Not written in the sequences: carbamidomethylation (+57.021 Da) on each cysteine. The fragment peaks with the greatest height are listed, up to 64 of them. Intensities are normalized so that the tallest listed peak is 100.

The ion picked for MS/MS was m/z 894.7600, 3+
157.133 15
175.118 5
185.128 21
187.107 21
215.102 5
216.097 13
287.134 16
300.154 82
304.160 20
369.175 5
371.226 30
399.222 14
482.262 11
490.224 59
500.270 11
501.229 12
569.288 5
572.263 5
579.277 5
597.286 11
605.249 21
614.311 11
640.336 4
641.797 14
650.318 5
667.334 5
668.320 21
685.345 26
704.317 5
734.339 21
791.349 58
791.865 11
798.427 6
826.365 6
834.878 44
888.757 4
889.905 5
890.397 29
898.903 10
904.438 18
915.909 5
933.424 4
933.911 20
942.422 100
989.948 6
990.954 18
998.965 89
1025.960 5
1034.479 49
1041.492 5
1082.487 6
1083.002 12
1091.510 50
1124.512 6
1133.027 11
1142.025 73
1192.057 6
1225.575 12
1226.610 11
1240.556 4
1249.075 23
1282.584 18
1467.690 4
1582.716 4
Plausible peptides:
#1 LADVTNALSQSNGQGPSHLSVDGEER isolated at M+1 (prob. 90%)
Modifications: none | Elemental formula: C109H177N35O44 | Calculated mass: 2680.2689 Da | Share of listed intensity explained: 89% | Protein match: E3 ubiquitin-protein ligase UBR4 (UBR4, Q5T4S7) | Position in protein: 1603-1628 | Species: Homo sapiens | Precursor neutral mass: 2681.258 Da (M+1 peak) | Order not shown by the fragments: L1-A2, S11-N12, G13-Q14, P16-S17, G23-E24
Explained peaks: a2 157.133; y1 175.118; b2 185.128; internal-SV 187.107; internal-DV 215.102; internal-TN 216.097; y2-NH3 287.134; b3 300.154; y2 304.160; a4 371.226; b4 399.222; b5-H2O 482.262; y4 490.224; b5 500.270; b6-NH3 597.286; y5 605.249; b6 614.311; y12++ 641.797; b7-H2O 667.334; b7-NH3 668.320; b7 685.345; y6 704.317; y14++ 734.339; y7 791.349; b8 798.427; y16-NH3++ 826.365; y16++ 834.878; precursor-NH3+++ 888.757; y17-H2O++ 889.905; y17-NH3++ 890.397; y17++ 898.903; y8 904.438; y18-H2O++ 933.424; y18-NH3++ 933.911; y18++ 942.422; y19++ 998.965; y20-NH3++ 1025.960; y20++ 1034.479; y9 1041.492; y21++ 1091.510; y22-H2O++ 1133.027; y22++ 1142.025; y11 1225.575; y24-NH3++ 1240.556; y24++ 1249.075; y12 1282.584

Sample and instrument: This one is from Homo sapiens. Precursor fragmentation: HCD.